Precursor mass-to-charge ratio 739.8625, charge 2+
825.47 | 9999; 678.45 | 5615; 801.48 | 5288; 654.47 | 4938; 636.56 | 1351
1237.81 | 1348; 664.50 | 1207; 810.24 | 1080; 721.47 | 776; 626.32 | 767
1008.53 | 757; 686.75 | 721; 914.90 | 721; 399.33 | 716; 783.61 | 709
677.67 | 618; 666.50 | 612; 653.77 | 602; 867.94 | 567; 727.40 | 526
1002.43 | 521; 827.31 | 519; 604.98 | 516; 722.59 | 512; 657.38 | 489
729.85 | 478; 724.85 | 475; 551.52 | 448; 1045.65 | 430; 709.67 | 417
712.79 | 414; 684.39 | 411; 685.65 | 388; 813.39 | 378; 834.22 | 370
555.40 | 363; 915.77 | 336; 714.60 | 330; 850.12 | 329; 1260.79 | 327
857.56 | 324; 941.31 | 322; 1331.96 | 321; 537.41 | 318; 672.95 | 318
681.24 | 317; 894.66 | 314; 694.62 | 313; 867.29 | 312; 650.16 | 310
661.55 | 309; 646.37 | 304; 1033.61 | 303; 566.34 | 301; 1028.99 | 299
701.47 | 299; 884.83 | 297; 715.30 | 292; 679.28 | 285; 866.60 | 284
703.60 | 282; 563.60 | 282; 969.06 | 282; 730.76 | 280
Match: VAAPDTVFPFSQAE
ID confidence: 99%
Modifications: none
Mass error: +1.0 ppm
Share of listed intensity explained: 57%
Bond coverage: 6 of 13
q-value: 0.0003
Neutral mass: 1477.710 Da
Matched peaks: {"b6-18": 537.41, "b6": 555.40, "b7-18": 636.56, "b7": 654.47, "y6": 678.45, "y6 M+1": 679.28, "b8": 801.48, "y7": 825.47, "y9-17": 1008.53, "b10": 1045.65, "y11": 1237.81, "b12": 1260.79}

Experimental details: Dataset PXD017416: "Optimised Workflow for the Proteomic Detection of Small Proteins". Sample: Bacillus subtilis subsp. subtilis str. 168. The sample: strain: 168 trp+; material: cells (intracellular proteins); extract: Arg-C digest; method: LTQ Orbitrap Elite, CID. Ions fragmented via CID. MS2 resolution: low (0.5 m/z tolerance).